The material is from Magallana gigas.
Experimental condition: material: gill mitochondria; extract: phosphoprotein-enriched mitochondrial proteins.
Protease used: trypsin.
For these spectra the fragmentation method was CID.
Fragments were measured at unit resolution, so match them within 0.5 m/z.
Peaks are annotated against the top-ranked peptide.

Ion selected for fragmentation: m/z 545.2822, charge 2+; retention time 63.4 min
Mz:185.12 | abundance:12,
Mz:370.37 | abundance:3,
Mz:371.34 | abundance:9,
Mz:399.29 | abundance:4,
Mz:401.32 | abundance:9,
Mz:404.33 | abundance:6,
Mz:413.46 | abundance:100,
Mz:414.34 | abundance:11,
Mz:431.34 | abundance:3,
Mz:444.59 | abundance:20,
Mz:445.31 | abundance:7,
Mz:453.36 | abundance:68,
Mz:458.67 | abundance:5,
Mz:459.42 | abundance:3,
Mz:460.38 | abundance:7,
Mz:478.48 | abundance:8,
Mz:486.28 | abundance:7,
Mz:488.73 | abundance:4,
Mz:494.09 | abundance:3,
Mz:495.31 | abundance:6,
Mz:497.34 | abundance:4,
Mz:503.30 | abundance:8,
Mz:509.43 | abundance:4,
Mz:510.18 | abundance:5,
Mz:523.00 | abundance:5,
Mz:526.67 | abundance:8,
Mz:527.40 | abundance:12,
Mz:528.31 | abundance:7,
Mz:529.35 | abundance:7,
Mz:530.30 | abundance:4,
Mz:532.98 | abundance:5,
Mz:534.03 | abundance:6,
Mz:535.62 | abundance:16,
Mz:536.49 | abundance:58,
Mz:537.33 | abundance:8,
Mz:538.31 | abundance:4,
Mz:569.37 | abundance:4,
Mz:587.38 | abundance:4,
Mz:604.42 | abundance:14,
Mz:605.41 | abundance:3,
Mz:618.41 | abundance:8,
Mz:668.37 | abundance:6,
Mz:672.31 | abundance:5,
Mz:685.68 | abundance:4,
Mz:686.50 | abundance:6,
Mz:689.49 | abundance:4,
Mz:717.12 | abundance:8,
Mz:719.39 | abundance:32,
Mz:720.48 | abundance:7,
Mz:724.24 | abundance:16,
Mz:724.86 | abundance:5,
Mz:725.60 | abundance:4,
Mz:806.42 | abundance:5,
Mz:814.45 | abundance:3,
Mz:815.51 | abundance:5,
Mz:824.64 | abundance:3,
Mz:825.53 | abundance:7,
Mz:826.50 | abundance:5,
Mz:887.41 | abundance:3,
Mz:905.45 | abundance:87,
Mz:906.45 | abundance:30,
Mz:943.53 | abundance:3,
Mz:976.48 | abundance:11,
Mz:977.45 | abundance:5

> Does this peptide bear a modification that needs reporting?
No.

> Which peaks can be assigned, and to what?
y3 = 404.33 | y4 = 503.30 | y5 = 604.42 | y6 = 719.39 | y7 = 905.45 | y7²⁺ = 453.36 | y8 = 976.48 | y8²⁺ = 488.73 | b2 = 185.12 | b3 = 371.34 | b6 = 686.50 | b7 = 814.45 | b8 = 943.53 | y7-H2O = 887.41 | b5-H2O = 569.37 | b6-H2O = 668.37 | parent-H2O²⁺ = 536.49 | y5 iso1 = 605.41 | y6 iso1 = 720.48 | y7 iso1 = 906.45 | y8 iso1 = 977.45

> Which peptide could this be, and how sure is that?
IAWDTVQEK
Assignment confidence: high

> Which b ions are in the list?
b2, b3, b6, b7 and b8.

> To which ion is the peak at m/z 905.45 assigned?
You are looking at y7 at m/z 905.45, which corresponds to the last 7 residues (WDTVQEK), charge 1+.

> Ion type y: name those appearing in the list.
y3, y4, y5, y6, y7 and y8.